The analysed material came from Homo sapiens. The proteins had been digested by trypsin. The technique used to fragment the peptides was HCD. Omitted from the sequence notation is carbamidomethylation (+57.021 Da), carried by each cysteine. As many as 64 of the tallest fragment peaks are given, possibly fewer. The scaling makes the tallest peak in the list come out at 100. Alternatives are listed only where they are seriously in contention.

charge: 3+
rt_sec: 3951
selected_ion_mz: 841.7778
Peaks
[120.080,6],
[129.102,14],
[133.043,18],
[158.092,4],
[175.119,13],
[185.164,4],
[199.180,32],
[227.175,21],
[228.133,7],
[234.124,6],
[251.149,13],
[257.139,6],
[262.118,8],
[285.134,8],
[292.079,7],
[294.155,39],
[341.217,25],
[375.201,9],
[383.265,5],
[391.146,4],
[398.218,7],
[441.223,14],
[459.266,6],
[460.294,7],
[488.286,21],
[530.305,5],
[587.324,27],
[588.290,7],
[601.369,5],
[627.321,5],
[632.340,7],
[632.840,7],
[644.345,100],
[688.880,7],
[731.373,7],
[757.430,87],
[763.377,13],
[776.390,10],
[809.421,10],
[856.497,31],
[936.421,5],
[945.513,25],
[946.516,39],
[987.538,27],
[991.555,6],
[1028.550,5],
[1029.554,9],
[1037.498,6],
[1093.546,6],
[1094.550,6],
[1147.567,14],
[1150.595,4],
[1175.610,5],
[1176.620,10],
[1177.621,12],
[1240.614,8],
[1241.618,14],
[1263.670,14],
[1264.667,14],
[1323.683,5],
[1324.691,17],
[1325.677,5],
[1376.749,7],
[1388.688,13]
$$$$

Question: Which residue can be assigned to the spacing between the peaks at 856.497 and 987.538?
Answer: The gap comes to 131.041. The residue that fits is methionine (M), residue mass 131.040.

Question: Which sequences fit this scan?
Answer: {"IINFIKFDTGNLCMVIGGANLGR": "99%"}

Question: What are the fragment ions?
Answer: 120.080: immonium F | 133.043: immonium C(cam) | 158.092: y1-NH3 | 175.119: y1 | 199.180: a2 | 227.175: b2 | 228.133: int(IN) | 234.124: int(NF-CO) | 257.139: y5-NH3²⁺ | 262.118: int(NF) | 292.079: int(CM) | 341.217: b3 | 375.201: int(INF) | 391.146: int(CMV) | 459.266: y4 | 460.294: a4 | 488.286: b4 | 530.305: y5 | 587.324: y6 | 601.369: b5 | 627.321: y7-NH3 | 632.340: b11²⁺ | 632.840: b11²⁺+i | 644.345: y7 | 688.880: b12²⁺ | 757.430: y8 | 856.497: y9 | 987.538: y10 | 991.555: b8 | 1147.567: y11 | 1263.670: b11 | 1264.667: b11+i | 1376.749: b12